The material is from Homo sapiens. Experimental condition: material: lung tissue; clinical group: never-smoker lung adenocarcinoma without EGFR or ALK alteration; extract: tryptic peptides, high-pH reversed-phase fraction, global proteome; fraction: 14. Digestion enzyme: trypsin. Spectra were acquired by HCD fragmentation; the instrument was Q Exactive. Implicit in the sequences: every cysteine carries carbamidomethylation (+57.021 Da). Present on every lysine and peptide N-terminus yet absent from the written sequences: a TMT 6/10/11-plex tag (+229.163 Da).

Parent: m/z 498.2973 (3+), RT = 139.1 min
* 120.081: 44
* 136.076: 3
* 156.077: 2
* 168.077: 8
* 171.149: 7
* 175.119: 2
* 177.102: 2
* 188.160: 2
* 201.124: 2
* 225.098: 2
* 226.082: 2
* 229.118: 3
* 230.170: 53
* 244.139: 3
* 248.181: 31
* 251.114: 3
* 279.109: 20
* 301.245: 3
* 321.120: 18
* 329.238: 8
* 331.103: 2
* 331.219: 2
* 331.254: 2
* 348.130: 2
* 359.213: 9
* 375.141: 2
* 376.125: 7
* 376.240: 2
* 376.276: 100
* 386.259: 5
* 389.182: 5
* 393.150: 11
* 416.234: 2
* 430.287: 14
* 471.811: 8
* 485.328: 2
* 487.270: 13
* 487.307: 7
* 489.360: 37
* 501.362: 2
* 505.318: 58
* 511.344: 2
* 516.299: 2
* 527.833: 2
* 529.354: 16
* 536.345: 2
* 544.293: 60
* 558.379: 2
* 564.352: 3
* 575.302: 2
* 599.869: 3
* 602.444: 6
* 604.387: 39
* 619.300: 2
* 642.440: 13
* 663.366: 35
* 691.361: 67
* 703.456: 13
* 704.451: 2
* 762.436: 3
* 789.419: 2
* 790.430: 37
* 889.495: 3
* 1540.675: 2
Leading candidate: EQGFVVVEK
Conf.: 99%
Close rivals: -
Calculated mass: 1491.8703 Da
Explained intensity: 66%
Cleavages seen: 8 of 8
Protein match: Nuclear receptor coactivator 7 (NCOA7, Q8NI08)
Order taken from the database: none
Annotated peaks: {"376.276": "y1", "505.318": "y2", "604.387": "y3", "703.456": "y4", "359.213": "b1", "487.270": "b2", "544.293": "b3", "691.361": "b4", "790.430": "b5", "889.495": "b6", "487.307": "y2-H2O", "331.219": "a1", "516.299": "a3", "663.366": "a4", "762.436": "a5", "201.124": "internal VE-CO", "229.118": "internal VE", "120.081": "imm. F", "230.170": "intact tag"}